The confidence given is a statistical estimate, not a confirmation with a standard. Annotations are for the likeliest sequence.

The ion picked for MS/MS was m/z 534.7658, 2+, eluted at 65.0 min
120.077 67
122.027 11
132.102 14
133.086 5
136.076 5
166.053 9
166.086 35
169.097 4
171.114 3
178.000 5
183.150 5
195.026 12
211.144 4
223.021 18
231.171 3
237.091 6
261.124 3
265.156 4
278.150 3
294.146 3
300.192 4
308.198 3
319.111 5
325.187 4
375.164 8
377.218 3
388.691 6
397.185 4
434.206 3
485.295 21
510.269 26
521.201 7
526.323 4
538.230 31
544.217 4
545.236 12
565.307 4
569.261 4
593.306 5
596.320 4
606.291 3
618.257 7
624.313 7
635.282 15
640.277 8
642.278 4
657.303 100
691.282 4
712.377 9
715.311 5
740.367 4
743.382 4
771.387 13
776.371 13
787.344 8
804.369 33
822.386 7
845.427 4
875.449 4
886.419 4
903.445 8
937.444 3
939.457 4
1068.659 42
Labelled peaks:
166.086 y1
183.150 a2
211.144 b2
265.156 y2
325.187 b3
397.185 internal PNGQ
510.269 b5
544.217 internal PNGQM(+15.99)
593.306 b6-64
640.277 b6-17
657.303 b6
691.282 internal PNGQM(+15.99)F
776.371 a7
787.344 b7-17
804.369 b7
875.449 a8
886.419 b8-17
903.445 b8
Candidate peptides: {"LPNGQM(+15.99)FVF": 0.99}
Calculated mass: 1067.5110 Da
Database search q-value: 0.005

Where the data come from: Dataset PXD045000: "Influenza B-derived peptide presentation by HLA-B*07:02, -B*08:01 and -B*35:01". Sample: Homo sapiens. The sample: strain: C1R.B*07:02; material: B-lymphoblastoid cells; genotype: transfected with HLA-B*07:02; treatment: uninfected; extract: HLA class I peptides immunopurified with W6/32 antibody; fraction: pool 4. No protease step here; the peptides were measured undigested. Source instrument: Q Exactive.